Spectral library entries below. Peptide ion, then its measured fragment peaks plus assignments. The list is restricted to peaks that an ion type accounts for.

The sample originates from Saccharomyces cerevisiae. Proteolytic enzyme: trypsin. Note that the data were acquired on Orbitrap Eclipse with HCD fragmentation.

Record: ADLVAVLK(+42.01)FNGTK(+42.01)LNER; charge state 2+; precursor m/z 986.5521
175.119	373	y1+
284.198	308	internal LK(+42.01)
300.157	429	b3+
304.164	131	y2+
357.177	123	internal LNE
371.230	207	a4+
399.225	271	b4+
418.207	242	y3+
442.266	149	a5+
470.262	488	b5+
531.293	143	y4+
569.332	309	b6+
701.393	121	y5+
859.463	336	y7+
973.507	512	y8+
1120.576	999	y9+
1290.679	762	y10+
1403.765	935	y11+
1502.839	481	y12+
1573.871	434	y13+
Confidence: 90%

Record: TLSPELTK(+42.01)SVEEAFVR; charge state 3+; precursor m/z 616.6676
175.120	180	y1+
187.145	999	a2+
201.124	69	internal LS
215.140	388	b2+
227.104	191	internal PE
254.151	71	internal TK(+42.01)-H2O
272.161	88	internal TK(+42.01)
274.189	86	y2+
302.172	101	b3+
314.136	186	internal SPE
340.187	137	internal PEL
359.193	65	internal TK(+42.01)S
421.257	161	y3+
427.219	81	internal LSPE
458.263	70	internal TK(+42.01)SV
492.294	277	y4+
510.257	88	b5-H2O+
528.266	59	b5+
621.337	376	y5+
641.355	99	b6+
698.376	88	internal PELTK(+42.01)S
732.369	74	y6-H2O+
750.379	959	y6+
764.907	55	y13-H2O++
773.907	67	y13++
849.448	256	y7+
918.471	52	y8-H2O+
936.479	549	y8+
981.530	71	b9-H2O+
1106.586	176	y9+
1207.630	152	y10+
1320.722	65	y11+
1321.720	78	y11+ M+1
Confidence: 99%